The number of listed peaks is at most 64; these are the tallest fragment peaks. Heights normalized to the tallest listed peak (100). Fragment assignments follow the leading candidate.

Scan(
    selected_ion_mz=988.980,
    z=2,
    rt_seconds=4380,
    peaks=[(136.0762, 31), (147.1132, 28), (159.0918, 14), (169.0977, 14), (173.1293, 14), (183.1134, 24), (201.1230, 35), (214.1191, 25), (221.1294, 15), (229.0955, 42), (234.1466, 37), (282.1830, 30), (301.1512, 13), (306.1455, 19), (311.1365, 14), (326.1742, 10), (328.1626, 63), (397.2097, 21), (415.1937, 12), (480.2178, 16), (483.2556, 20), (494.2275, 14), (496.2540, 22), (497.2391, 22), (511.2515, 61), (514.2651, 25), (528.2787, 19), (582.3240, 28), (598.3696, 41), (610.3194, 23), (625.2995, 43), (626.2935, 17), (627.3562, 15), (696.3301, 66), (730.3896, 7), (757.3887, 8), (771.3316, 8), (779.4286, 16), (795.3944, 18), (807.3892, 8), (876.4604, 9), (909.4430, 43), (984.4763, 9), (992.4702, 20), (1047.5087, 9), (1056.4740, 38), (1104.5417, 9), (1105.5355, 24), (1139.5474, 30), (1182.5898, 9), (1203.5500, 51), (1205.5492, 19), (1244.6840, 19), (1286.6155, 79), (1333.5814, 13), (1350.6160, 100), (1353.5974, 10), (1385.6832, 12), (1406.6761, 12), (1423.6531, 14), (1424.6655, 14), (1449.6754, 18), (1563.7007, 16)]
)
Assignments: 136.0762 is Imm-Y | 147.1132 is y1 | 173.1293 is a2 | 183.1134 is b2-18 | 201.1230 is b2 | 214.1191 is internal VN | 229.0955 is internal NN | 234.1466 is y2 | 282.1830 is b3-18 | 301.1512 is internal SVN | 328.1626 is internal VNN | 397.2097 is y3 | 415.1937 is internal SVNN | 494.2275 is y4-17 | 511.2515 is y4 | 528.2787 is b5 | 610.3194 is b6-17 | 625.2995 is y5 | 627.3562 is b6 | 696.3301 is y6 | 757.3887 is b7-17 | 795.3944 is y7 | 909.4430 is y8 | 1056.4740 is y9 | 1139.5474 is y10-64 | 1203.5500 is y10 | 1286.6155 is y11-64 | 1333.5814 is y11-17 | 1350.6160 is y11 | 1385.6832 is y12-64 | 1449.6754 is y12 | 1563.7007 is y13
Candidate sequences:
  ISVNNVFFM[Oxidation]NVANNYSK, almost certain, 99%
Formula: C88H133N23O27S; Calculated monoisotopic mass: 1975.9462 Da

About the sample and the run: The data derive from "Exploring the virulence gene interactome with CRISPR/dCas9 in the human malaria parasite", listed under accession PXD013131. Taxon: Plasmodium falciparum 3D7. Recorded for this sample: strain: 3D7. Enzyme: trypsin. For these measurements the instrument was Q Exactive HF-X and fragmentation was done by HCD.